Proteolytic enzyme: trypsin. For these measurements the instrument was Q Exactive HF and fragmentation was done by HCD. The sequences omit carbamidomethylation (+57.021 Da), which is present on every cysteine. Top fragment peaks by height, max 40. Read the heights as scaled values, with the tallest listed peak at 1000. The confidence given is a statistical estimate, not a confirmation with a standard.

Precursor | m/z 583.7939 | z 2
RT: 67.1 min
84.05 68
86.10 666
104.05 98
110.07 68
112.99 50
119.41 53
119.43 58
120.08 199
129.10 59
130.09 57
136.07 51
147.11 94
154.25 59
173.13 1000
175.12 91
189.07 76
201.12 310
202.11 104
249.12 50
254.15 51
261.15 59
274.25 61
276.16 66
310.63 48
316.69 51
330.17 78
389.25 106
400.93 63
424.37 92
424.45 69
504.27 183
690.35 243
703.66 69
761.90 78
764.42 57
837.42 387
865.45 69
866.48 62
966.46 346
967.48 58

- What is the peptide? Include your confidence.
  - SLEFWDLTR: 99%

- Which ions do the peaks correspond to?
  84.05: immonium E-H2O; 86.10: immonium L/I; 120.08: immonium F; 173.13: a2; 175.12: y1; 201.12: b2; 276.16: y2; 330.17: b3; 389.25: y3; 504.27: y4; 690.35: y5; 837.42: y6; 966.46: y7